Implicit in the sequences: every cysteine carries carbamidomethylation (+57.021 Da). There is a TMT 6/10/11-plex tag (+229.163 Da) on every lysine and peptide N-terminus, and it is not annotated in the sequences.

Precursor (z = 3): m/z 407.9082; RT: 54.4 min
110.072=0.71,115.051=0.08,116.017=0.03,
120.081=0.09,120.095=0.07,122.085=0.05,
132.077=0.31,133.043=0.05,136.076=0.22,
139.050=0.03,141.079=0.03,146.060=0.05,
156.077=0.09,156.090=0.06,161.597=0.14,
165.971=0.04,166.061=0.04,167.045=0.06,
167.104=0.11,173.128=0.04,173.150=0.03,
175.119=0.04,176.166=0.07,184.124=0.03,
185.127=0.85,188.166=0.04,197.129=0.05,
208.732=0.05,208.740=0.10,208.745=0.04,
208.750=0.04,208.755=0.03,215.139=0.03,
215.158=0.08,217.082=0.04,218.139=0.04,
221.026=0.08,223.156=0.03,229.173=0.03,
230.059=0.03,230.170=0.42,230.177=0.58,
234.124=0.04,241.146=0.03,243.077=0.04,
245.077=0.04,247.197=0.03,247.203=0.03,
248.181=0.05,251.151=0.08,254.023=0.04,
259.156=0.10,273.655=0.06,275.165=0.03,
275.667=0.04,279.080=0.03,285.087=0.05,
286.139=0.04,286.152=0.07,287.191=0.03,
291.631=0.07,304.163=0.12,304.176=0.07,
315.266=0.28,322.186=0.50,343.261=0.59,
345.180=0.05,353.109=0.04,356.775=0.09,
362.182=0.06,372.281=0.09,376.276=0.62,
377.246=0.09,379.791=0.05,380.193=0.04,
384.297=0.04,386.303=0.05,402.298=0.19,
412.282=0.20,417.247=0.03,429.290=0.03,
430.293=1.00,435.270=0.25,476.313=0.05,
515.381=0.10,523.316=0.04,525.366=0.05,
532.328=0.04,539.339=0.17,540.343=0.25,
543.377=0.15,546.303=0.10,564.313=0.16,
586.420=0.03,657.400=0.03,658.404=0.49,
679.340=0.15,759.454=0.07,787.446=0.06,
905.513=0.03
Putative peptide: LSLDELFR [60%]; LSLEDLFR [10%]; another sequence or form [30%]
Precursor neutral mass: 1220.703 Da
Matched peaks (first sequence): 430.293 b2, 343.261 b1, 322.186 y2, 658.404 b4, 230.170 intact tag, 435.270 y3, 412.282 b2-H2O, 402.298 a2, 564.313 y4, 679.340 y5, 543.377 b3, 161.597 y2^2, 546.303 y4-H2O, 515.381 a3, 120.081 F immonium, 304.176 y2-H2O, 273.655 y4-H2O^2, 787.446 b5, 525.366 b3-H2O, 218.139 y3^2, 175.119 y1

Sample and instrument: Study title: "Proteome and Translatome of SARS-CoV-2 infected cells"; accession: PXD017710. The sample was sourced from Homo sapiens. Experimental condition: run type: fraction series; material: cells; fraction: 6. Enzymatic digestion was performed using trypsin. Mass spectrometer Q Exactive HF, fragmentation HCD.